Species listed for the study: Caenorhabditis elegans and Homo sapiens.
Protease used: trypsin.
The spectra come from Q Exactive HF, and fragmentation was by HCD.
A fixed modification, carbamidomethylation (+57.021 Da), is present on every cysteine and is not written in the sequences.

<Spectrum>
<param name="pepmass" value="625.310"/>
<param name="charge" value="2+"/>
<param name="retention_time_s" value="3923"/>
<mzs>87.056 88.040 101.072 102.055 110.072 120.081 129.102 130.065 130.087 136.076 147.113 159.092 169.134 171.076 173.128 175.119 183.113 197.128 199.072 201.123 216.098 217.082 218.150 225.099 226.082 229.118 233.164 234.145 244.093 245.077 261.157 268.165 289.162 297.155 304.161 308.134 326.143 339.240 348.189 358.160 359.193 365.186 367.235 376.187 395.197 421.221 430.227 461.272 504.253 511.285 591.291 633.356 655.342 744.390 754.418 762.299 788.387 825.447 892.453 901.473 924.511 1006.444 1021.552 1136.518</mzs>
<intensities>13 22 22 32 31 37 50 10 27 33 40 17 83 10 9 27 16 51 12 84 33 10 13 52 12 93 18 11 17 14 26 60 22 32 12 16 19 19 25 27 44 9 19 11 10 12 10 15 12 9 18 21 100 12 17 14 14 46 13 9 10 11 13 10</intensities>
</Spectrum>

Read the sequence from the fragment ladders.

For the precursor at m/z 625.310 in charge state 2+, the neutral mass is 1248.605 Da.

The y ladder begins at 19.018 (water plus a proton) and is read from the C-terminus:
y1 147.113: +128.095 = K
y2 234.145: +87.032 = S
y3 348.189: +114.044 = N
y4 461.272: +113.083 = L/I
y6 633.356: +172.084 = a gap that could be A + T
y8 892.453: +259.097 = a gap that could be C(+57.02) + V, or M + Q
y10 1136.518: +244.065 = a gap that could be D + E
The gap from the last y ion to the whole peptide (MH+) is 113.09, which corresponds to L/I

b series, read from the N-terminus, starting from a proton (1.007):
b2 229.118: +228.111 = a gap that could be D + L/I, or E + V, or M + P
b3 358.160: +129.042 = E

Across the two ladders, b 229.118 to the complement of y 1136.518: 115.02 = D

From these steps alone: LDE<gap 259.097><gap 172.084>LNSK. I and L are not distinguished.

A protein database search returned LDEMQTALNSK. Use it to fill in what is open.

259.097 = MQ (calculated 259.099)
172.084 = TA (calculated 172.085)
Total: 1248.602 Da calculated, 1248.605 Da from the precursor.

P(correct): 99%
Explained peaks:
ion	m/z
Imm-N	87.06
Imm-D	88.04
Imm-Q	101.07
Imm-E	102.06
y_1-H2O	129.10
y_1-NH3	130.09
y_1	147.11
a_2	201.12
b_2	229.12
y_2	234.15
y_3	348.19
b_3	358.16
y_4	461.27
y_6	633.36
y_7-NH3	744.39
y_8	892.45
y_10	1136.52